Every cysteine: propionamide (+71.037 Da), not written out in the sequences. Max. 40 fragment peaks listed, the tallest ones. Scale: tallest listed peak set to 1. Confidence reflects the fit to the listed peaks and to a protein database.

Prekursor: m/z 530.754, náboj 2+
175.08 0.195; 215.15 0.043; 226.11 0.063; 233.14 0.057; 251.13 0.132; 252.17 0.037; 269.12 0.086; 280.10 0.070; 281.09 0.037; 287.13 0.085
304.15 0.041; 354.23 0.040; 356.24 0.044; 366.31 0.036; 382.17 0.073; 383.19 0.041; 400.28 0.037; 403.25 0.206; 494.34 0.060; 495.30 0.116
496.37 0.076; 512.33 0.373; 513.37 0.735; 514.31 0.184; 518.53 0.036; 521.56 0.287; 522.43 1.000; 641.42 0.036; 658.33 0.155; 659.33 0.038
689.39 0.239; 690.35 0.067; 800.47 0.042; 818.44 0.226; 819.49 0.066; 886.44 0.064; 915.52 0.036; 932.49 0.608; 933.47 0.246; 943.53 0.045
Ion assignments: 175.08 (y1 +R), 304.15 (y2 +E), 403.25 (y3 +V), 689.39 (y6 +GND), 818.44 (y7 +E), 932.49 (y8 +N), 658.33 (b6), 886.44 (b8 +VE), 287.13 (y2-NH3), 800.47 (y7-H2O), 915.52 (y8-NH3), 226.11 (b2-NH3), 354.23 (b3-H2O), 641.42 (b6-NH3), 215.15 (a2), 521.56 (parent-H2O++), 659.33 (b6 isotope), 690.35 (y6 isotope), 819.49 (y7 isotope), 933.47 (y8 isotope)
Peptide call: KNEGNDVER
Confidence: almost certain, 99%
PTMs: none | Calculated mass: 1059.4945 Da | Explained intensity: 46% | Cleavages seen: 6 of 8 | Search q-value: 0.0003 | Organism: Clostridioides difficile | Precursor neutral mass: 1059.493 Da

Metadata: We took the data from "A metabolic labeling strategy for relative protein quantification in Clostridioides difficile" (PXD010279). Material from Clostridioides difficile 630 was analysed. The sample: strain: 630Δerm; material: cells; extract: cytosolic protein fraction; medium: brain heart infusion (BHI) complex medium; time: late exponential phase; internal standard: 15N-labelled cells grown on 15N-CDCM. Proteolysis was carried out with trypsin. Recorded with CID fragmentation (instrument: LTQ Orbitrap Velos). Fragments were measured at unit resolution, so match them within 0.5 m/z.